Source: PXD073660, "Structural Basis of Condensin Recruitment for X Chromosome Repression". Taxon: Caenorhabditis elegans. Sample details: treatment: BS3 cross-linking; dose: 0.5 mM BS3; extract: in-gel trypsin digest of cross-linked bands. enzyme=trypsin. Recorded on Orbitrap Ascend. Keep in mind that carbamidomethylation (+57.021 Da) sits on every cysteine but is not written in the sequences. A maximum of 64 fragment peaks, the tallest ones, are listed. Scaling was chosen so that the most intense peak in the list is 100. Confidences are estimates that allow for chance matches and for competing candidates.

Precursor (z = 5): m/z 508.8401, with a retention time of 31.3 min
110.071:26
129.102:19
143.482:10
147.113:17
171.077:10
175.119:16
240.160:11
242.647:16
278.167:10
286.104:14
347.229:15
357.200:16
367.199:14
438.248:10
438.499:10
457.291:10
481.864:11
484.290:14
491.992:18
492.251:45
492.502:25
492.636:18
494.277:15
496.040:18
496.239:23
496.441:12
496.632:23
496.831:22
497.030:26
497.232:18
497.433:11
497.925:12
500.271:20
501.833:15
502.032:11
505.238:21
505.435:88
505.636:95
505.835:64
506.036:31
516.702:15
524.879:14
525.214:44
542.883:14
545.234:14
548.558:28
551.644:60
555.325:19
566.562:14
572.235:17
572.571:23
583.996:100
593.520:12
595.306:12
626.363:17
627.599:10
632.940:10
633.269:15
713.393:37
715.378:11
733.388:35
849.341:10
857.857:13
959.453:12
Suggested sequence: [Acetyl]-KM[Oxidation]EESRDDQHEEAALSAAHLSK (confidence 0.45); alternatively K[Acetyl]M[Oxidation]EESRDDQHEEAALSAAHLSK (confidence 0.05)
Same sequence; the site is what is uncertain.
Fragment matches for the first candidate: imm H 110.071, y1-H2O+ 129.102, y1+ 147.113, y4++ 242.647, y5++ 278.167, y3+ 347.229, y7++ 357.200, b11+++ 481.864, y4+ 484.290, p-CH4SO^5 496.040, p-CH4SO^5 iso1 496.239, p-CH4SO^5 iso2 496.441, y14+++ 497.925, p-H2O^5 505.238, p-NH3^5 505.435, p-NH3^5 iso1 505.636, p-NH3^5 iso2 505.835, p-NH3^5 iso3 506.036, b8-NH3++ 516.702, b12+++ 524.879, b8++ 525.214, b13+++ 548.558, y5+ 555.325, b14+++ 572.235, b14+++ iso1 572.571, y6+ 626.363, y7+ 713.393, b14-NH3++ 849.341, b14++ 857.857